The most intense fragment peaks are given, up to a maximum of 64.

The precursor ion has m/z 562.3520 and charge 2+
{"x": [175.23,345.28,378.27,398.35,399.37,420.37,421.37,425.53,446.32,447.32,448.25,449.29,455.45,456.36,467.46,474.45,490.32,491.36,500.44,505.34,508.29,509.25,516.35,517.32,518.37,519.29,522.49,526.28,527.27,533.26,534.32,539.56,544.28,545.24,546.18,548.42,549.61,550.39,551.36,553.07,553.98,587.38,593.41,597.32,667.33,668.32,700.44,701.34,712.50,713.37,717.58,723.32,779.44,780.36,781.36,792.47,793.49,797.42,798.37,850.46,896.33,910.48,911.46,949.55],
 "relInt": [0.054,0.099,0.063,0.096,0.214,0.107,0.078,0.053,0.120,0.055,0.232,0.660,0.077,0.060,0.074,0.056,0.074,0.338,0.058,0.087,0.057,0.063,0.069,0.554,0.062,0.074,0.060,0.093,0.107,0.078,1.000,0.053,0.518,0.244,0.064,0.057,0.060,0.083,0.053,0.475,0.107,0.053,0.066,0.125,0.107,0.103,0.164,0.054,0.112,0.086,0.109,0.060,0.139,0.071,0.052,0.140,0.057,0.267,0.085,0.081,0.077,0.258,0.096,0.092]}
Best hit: GRLPLIEAVR (confidence 0.99)
PTMs: none | Chemical formula: C50H90N16O13 | Matched intensity: 35% | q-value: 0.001 | Neutral mass: 1122.689 Da | Order not fixed by the main ion series: I6-E7
Annotated peaks: 175.23 (y1) | 345.28 (y3) | 399.37 (y7++) | 519.29 (b5-H2O) | 534.32 (y9++) | 553.07 (p-H2O++) | 587.38 (y5) | 700.44 (y6) | 701.34 (y6 isotope) | 779.44 (b7) | 797.42 (y7) | 798.37 (y7 isotope) | 850.46 (b8) | 910.48 (y8) | 911.46 (y8 isotope) | 949.55 (b9)

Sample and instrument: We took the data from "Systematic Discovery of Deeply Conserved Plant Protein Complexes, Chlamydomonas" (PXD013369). The sample was prepared from Chlamydomonas reinhardtii. Conditions of this sample: run type: fraction series; material: whole cells; fraction: 50. The protease here was trypsin. The experiment used CID for fragmentation. Fragments were measured at unit resolution, so match them within 0.5 m/z.